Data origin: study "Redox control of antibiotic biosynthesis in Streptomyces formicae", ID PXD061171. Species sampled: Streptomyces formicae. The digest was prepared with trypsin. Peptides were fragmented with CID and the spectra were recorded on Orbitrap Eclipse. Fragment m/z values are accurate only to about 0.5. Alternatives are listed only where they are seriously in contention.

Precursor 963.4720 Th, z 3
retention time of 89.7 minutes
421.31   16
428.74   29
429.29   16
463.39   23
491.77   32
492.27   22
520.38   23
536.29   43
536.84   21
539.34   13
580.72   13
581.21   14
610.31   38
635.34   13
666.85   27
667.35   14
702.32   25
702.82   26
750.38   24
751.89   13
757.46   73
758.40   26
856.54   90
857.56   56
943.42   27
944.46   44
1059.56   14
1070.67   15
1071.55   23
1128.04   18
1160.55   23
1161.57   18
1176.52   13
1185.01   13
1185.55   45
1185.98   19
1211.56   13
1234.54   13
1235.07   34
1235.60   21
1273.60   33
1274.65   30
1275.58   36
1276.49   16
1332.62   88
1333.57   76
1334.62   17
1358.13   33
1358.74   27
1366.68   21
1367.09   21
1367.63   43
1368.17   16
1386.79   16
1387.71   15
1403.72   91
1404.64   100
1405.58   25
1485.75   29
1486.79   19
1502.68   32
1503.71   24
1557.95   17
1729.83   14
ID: [TMTpro]-YAAFVSGASDLVAGDTN[Deamidated]GHDDVFVR - firm
Elemental formula: C121[13C]7H191N31[15N]2O43
Error: -0.3 ppm
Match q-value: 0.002
From protein: WD40 domain protein beta Propeller (KY5_5701, A0A291QG87)
Location: 67-91
Species: Streptomyces formicae
Measured neutral mass: 2887.394 Da
Annotated peaks:
421.31   16 [y_3]
428.74   29 [b_5²⁺]
429.29   16 [unassigned]
463.39   23 [unassigned]
491.77   32 [unassigned]
492.27   22 [unassigned]
520.38   23 [y_4]
536.29   43 [b_8²⁺]
536.84   21 [unassigned]
539.34   13 [b_2]
580.72   13 [y_10²⁺]
581.21   14 [unassigned]
610.31   38 [b_3]
635.34   13 [y_5]
666.85   27 [y_12²⁺]
667.35   14 [unassigned]
702.32   25 [y_13²⁺]
702.82   26 [unassigned]
750.38   24 [y_6]
751.89   13 [y_14²⁺]
757.46   73 [b_4]
758.40   26 [b_4 13C]
856.54   90 [b_5]
857.56   56 [b_5 13C]
943.42   27 [b_6]
944.46   44 [y_8]
1059.56   14 [y_9]
1070.67   15 [unassigned]
1071.55   23 [b_8]
1128.04   18 [unassigned]
1160.55   23 [y_10]
1161.57   18 [y_10 13C]
1176.52   13 [b_21-NH3²⁺ or b_21-H2O²⁺]
1185.01   13 [b_21²⁺]
1185.55   45 [unassigned]
1185.98   19 [unassigned]
1211.56   13 [y_24²⁺]
1234.54   13 [unassigned]
1235.07   34 [b_22²⁺]
1235.60   21 [unassigned]
1273.60   33 [b_10]
1274.65   30 [b_10 13C]
1275.58   36 [y_11]
1276.49   16 [y_11 13C]
1332.62   88 [y_12]
1333.57   76 [y_12 13C]
1334.62   17 [unassigned]
1358.13   33 [b_24²⁺]
1358.74   27 [a_11]
1366.68   21 [unassigned]
1367.09   21 [unassigned]
1367.63   43 [unassigned]
1368.17   16 [unassigned]
1386.79   16 [b_11]
1387.71   15 [b_11 13C]
1403.72   91 [y_13]
1404.64   100 [y_13 13C]
1405.58   25 [unassigned]
1485.75   29 [b_12]
1486.79   19 [b_12 13C]
1502.68   32 [y_14]
1503.71   24 [y_14 13C]
1557.95   17 [unassigned]
1729.83   14 [unassigned]